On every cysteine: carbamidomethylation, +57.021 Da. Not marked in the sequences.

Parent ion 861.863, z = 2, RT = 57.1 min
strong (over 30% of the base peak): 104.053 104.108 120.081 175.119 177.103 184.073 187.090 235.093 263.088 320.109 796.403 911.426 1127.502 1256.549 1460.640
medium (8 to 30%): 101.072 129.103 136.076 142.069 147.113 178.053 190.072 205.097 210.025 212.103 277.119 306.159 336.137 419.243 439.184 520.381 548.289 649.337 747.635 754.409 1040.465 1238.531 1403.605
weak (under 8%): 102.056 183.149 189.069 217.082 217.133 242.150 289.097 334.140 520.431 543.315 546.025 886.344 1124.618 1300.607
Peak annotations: 175.119 is y1, 306.159 is y2, 419.243 is y3, 548.289 is y4, 649.337 is y5, 796.403 is y6, 911.426 is y7, 1040.465 is y8, 1127.502 is y9, 1256.549 is y10, 1403.605 is y11, 1460.640 is y12, 263.088 is b2, 320.109 is b3, 1238.531 is y10-H2O, 235.093 is a2, 177.103 is int. GF-CO, 189.069 is int. MG, 205.097 is int. GF, 217.082 is int. ES, 277.119 is int. FE, 334.140 is int. GFE, 336.137 is int. MGF, 102.056 is immonium E, 104.053 is immonium M, 120.081 is immonium F
Best candidate: MMGFESEDFTELMR (confidence 0.99)
Modified residues: none
Formula: C73H111N17O25S3
Backbone bonds with an ion: 12 of 13
Precursor neutral mass: 1721.711 Da
Order not fixed by the main ion series: none

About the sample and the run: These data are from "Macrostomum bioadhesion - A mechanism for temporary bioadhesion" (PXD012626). The sample was taken from Macrostomum lignano. Experimental condition: strain: DV1; material: tail tissue; extract: deglycosylated. Proteolysis: trypsin. Tandem mass spectra were obtained on Q Exactive by means of HCD fragmentation.